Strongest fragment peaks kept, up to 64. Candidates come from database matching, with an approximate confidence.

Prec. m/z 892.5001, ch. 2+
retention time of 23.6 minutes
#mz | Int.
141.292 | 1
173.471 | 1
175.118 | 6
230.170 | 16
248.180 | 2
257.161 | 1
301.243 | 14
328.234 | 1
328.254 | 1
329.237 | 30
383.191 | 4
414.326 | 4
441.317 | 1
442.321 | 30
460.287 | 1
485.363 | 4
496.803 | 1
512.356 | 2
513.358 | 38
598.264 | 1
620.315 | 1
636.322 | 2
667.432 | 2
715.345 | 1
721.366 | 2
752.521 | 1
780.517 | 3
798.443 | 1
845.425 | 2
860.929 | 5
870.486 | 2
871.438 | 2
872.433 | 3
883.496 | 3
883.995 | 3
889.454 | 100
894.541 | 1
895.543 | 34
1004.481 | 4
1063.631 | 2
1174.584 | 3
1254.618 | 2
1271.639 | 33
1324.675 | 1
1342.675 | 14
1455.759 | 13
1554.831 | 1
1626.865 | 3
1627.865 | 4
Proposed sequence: [+229.1629]-VIAPGLDPATC[+57.0215]SVVR
Probability: 0.99
Elemental formula: C75[13C]4H135N20[15N]O23S
Calculated monoisotopic mass: 1782.9865 Da
Bond coverage: 11 of 14
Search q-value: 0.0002
Protein match: Putative 40S ribosomal protein (CTHT_0018890, G0S2Y0)
Protein's organism: Chaetomium thermophilum
Residues whose order the peaks leave open: P8-A9, S12-V14
Ion assignments: 175.12 is y1 | 230.17 is cleaved tag | 257.16 is y2-NH3 | 301.24 is a1 | 329.24 is b1 | 383.19 is internal-PGLD | 414.33 is a2 | 442.32 is b2 | 460.29 is y4 | 485.36 is a3 | 513.36 is b3 | 620.32 is y5 | 636.32 is y12++ | 667.43 is b5 | 721.37 is y6 | 752.52 is a6 | 780.52 is b6 | 871.44 is y8-H2O | 872.43 is y8-NH3 | 883.50 is precursor-H2O++ | 884.00 is precursor-H2O++ isotope | 889.45 is y8 | 895.54 is b7 | 1004.48 is y9 | 1063.63 is b9 | 1174.58 is y11 | 1254.62 is y12-NH3 | 1271.64 is y12 | 1324.68 is y13-H2O | 1342.68 is y13 | 1455.76 is y14

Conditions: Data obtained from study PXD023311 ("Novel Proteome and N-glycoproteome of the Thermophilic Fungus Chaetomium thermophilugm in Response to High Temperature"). The analysed material came from Thermochaetoides thermophila. Conditions of this sample: strain: CGMCC 3.17990; material: mycelium; medium: CCM medium; time: 3 days growth; temperature: 30, 50 and 55 °C mixed in one TMT set; fraction: 14. The digest was prepared with trypsin. Acquired on Q Exactive Plus with HCD.